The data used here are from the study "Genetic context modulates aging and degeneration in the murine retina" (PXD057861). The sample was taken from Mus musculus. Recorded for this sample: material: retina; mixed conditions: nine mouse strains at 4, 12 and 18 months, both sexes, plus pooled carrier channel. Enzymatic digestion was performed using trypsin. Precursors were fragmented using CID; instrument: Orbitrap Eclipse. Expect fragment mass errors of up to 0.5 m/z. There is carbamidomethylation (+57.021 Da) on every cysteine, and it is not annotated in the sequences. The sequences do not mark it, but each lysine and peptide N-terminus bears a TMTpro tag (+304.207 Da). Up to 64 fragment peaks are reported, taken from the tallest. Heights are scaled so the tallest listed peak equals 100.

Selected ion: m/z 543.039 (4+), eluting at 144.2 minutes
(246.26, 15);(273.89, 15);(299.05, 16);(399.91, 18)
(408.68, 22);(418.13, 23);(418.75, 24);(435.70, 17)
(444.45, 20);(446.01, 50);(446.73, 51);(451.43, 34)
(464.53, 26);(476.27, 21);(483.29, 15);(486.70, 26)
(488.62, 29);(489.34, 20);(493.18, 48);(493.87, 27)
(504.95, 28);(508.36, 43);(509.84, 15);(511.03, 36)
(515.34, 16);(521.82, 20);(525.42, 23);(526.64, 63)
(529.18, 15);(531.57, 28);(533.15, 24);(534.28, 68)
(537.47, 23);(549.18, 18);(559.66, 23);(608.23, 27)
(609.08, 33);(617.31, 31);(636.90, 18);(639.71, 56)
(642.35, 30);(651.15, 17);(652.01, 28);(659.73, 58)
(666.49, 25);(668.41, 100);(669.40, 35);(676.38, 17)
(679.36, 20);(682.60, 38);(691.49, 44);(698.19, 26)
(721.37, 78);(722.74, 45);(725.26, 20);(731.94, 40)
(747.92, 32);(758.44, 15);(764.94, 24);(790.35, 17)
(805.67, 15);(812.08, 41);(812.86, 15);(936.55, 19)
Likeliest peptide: LMGDLGQLTFLEWDAR
Posterior probability: 99%
Elemental formula: C92[13C]7H154N22[15N]2O28S | Calculated mass: 2168.1261 Da | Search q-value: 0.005 | Protein's organism: Mus musculus | Neutral mass: 2168.127 Da | Order not shown by the fragments: L1-M2, G3-D4, Q7-T9, F10-L11, W13-D14, A15-R16
Peak assignments: 246.26: y2 +AR, 676.38: y5 +EWD, 936.55: y7 +FL, 639.71: y10++ +QLT, 668.41: y11++ +G, 725.26: y12++ +L, 549.18: b2 +LM, 721.37: b4 +GD, 617.31: b9++, 747.92: b11++ +FL, 812.08: b12++ +E